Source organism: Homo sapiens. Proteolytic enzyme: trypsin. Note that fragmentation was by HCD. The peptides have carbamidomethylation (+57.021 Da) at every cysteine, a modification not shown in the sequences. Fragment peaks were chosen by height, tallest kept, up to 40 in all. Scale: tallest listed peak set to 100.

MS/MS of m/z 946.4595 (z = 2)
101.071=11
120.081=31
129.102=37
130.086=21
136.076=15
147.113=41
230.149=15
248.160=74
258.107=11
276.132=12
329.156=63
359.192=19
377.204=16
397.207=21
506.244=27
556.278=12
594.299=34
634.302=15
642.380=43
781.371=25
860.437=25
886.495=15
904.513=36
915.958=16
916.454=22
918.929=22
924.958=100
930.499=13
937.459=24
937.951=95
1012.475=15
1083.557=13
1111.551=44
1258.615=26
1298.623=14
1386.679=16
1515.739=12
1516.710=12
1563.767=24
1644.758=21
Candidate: [Carbamyl]-ERPPAPSSFVFQEETK
Assignment confidence: secure
Modified residues: carbamylation on the N-terminus
Elemental formula: C84H126N22O28
Monoisotopic mass: 1890.9112 Da
Share of listed intensity explained: 71%
Cleavages seen: 10 of 15
Protein: A-kinase anchor protein 12 (AKAP12, Q02952)
Position in protein: 1219-1234
Species: Homo sapiens
Order not shown by the fragments: P3-A5, P6-F9
Fragment matches: p-NH3²⁺ at 937.951 | y2 at 248.160 | b2 at 329.156 | b10 at 1111.551 | y1 at 147.113 | y1-H2O at 129.102 | b5 at 594.299 | immonium F at 120.081 | y4 at 506.244 | b11 at 1258.615 | y15²⁺ at 860.437 | y6 at 781.371 | y14 at 1563.767 | p-H2O²⁺ at 937.459 | b14 at 1644.758 | y1-NH3 at 130.086 | y3-H2O at 359.192 | y3 at 377.204 | b12 at 1386.679 | b9 at 1012.475 | y2-H2O at 230.149 | y5 at 634.302 | y11 at 1298.623 | a10 at 1083.557 | FQ internal at 276.132 | b10²⁺ at 556.278 | QE internal at 258.107 | immonium Q at 101.071